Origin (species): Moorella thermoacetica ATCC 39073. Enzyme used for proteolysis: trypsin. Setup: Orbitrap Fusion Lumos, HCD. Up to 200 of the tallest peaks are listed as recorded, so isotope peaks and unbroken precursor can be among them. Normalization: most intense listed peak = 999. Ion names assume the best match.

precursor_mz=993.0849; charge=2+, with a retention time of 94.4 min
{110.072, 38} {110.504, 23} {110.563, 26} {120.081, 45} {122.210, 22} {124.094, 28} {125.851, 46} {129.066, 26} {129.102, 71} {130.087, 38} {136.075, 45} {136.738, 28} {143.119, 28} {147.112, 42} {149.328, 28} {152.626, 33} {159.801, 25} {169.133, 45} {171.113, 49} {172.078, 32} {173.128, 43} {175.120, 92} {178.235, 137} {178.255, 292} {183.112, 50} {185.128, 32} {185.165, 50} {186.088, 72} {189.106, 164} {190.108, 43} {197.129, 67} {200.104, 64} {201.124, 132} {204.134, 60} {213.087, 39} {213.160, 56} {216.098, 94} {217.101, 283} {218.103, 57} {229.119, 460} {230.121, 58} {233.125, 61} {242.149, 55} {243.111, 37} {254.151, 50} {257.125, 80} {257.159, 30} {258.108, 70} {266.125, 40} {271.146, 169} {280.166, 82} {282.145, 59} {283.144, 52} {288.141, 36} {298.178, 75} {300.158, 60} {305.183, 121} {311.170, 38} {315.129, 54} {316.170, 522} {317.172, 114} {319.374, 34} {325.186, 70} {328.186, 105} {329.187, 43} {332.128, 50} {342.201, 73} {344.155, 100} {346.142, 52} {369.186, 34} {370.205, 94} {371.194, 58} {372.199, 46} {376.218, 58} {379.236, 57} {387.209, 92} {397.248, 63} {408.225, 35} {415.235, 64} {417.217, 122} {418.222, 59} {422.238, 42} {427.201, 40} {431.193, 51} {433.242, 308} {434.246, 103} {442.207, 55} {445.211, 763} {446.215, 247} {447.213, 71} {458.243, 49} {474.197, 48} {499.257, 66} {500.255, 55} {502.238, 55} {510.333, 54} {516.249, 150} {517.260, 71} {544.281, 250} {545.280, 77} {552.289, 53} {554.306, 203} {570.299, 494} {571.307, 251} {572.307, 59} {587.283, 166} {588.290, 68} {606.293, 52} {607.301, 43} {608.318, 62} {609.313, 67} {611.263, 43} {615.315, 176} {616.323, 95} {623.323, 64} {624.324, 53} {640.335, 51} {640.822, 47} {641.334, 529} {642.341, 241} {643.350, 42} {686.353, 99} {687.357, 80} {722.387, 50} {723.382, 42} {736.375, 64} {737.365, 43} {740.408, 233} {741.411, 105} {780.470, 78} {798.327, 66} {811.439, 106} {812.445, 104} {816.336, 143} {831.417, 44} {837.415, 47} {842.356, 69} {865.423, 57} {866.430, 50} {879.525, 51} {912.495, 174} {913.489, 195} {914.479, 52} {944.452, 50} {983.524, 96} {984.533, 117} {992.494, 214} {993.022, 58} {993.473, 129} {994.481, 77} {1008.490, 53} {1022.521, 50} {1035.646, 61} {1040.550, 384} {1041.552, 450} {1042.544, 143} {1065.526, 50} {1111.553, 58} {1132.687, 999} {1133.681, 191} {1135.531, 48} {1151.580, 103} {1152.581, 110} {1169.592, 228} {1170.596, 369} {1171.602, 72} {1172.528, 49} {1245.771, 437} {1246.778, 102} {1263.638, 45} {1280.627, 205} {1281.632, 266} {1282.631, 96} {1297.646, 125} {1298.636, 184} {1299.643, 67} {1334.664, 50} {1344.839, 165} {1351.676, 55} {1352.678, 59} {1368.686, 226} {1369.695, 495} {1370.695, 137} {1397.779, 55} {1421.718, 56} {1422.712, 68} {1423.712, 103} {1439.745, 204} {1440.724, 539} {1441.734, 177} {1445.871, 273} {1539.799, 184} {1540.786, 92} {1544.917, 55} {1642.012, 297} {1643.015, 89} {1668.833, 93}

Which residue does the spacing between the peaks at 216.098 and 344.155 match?
Between the peaks lies a gap of 128.057, matching glutamine (Q), for which the residue mass is 128.059.

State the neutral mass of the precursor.
Multiplying (m/z − 1.00728) by 2 gives a neutral mass of 1984.155 Da.

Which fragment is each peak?
* 175.120 = y1 +R
* 554.306 = y5
* 780.470 = y7 +LL
* 1035.646 = y10 +GVV
* 1132.687 = y11 +P
* 1245.771 = y12 +L
* 1344.839 = y13 +V
* 1445.871 = y14 +T
* 1642.012 = y16 +PV
* 216.098 = b2 +TN
* 344.155 = b3 +Q
* 641.334 = b6 +PVT
* 369.186 = y3-17
* 623.323 = b6-18
* 722.387 = b7-18
* 254.151 = internal PGV
* 280.166 = internal PVT-18
* 298.178 = internal PVT
* 325.186 = internal QPV
* 379.236 = internal LPAP
* 397.248 = internal PVTV
* 510.333 = internal PVTVL
* 624.324 = b6-18 13C
* 642.341 = b6 13C
* 643.350 = b6 13C2
* 1133.681 = y11 13C
* 1246.778 = y12 13C
* 1643.015 = y16 13C

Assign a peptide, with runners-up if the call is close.
TNQPVTVLPGVVLLPAPNR, 99%